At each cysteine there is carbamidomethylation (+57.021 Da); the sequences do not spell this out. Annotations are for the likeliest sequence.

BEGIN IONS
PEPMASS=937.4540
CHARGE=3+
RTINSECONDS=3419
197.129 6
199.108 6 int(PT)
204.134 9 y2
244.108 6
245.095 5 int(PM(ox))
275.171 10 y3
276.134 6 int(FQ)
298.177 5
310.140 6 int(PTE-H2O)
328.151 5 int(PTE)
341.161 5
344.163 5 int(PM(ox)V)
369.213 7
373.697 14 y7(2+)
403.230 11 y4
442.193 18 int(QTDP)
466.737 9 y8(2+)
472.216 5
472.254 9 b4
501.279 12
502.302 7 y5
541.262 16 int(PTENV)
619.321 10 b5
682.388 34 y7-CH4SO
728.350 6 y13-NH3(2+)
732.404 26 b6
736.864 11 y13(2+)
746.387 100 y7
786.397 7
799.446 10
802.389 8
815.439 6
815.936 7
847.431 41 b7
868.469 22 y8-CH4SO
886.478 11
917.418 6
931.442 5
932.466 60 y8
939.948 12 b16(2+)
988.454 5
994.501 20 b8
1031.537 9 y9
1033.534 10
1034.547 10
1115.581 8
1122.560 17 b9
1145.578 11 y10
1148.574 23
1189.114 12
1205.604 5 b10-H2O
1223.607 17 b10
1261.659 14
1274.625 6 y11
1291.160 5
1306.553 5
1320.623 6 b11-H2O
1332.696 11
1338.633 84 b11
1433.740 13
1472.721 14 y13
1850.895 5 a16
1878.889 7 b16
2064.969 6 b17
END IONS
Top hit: DRTVFLDFQTDPTENVWPM(ox)VQAGK, very high
Modified residues: oxidation on M19; Elemental formula: C125H188N32O40S; Monoisotopic mass: 2809.3381 Da; Explained intensity: 75%; Bond coverage: 17 of 23; Order not shown by the fragments: D1-V4, P12-T13, P18-M19, G23-K24

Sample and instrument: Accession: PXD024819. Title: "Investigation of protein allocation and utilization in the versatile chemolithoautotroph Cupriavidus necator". The sample was sourced from Cupriavidus necator H16. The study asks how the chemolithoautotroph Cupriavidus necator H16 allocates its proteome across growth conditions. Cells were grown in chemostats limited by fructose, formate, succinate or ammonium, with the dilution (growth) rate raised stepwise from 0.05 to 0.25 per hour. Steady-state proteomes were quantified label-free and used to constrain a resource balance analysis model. Conditions of this sample: strain: H16 (DSM 428); genome: GCA_000009285.2; material: whole cells; setting: chemostat steady state; medium: minimal medium, ammonium limitation (fructose carbon source); dilution rate: 0.25 per hour. The proteins underwent trypsin digestion. The instrument was Q Exactive HF, and the fragmentation method was HCD.